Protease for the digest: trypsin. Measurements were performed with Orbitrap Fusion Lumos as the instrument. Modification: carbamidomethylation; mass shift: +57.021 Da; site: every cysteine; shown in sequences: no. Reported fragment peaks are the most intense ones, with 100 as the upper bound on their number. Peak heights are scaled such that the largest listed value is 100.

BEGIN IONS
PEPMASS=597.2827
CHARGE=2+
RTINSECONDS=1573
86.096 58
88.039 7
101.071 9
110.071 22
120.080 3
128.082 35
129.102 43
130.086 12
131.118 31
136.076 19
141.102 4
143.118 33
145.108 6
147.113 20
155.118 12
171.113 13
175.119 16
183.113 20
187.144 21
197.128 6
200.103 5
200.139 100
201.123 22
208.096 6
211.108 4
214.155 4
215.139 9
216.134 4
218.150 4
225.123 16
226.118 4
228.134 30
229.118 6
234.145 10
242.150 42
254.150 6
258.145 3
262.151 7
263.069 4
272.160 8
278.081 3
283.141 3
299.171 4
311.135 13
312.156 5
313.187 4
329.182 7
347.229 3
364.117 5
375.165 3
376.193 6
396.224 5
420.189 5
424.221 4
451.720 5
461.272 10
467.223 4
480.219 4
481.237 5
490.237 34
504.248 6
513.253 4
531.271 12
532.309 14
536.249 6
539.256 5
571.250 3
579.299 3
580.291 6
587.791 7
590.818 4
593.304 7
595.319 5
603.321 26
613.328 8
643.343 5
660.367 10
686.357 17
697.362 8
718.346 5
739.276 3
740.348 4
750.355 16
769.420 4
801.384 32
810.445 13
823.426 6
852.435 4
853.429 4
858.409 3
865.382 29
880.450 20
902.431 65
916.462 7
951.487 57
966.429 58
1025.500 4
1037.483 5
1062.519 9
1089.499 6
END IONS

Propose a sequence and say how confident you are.
NLTDM(ox)INNSR
Probability correct: 99%
Other candidates: -

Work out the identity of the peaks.
| m/z | ion |
|---|---|
| 86.096 | L/I immonium |
| 88.039 | D immonium |
| 175.119 | y1 |
| 200.139 | a2 |
| 211.108 | b2-17 |
| 228.134 | b2 |
| 262.151 | y2 |
| 312.156 | b3-17 |
| 329.182 | b3 |
| 364.117 | internal TDM(ox) |
| 376.193 | y3 |
| 490.237 | y4 |
| 603.321 | y5 |
| 686.357 | y6-64 |
| 750.355 | y6 |
| 801.384 | y7-64 |
| 865.382 | y7 |
| 902.431 | y8-64 |
| 966.429 | y8 |
Further peaks fit a co-eluting peptide: LQAGYQANLSK [z=2] - y1 147.113, y2 234.145, b2 242.150, b3 313.187, y3 347.229, y4 461.272, y5 532.309, y6 660.367, y7 823.426, y8 880.450, y9 951.487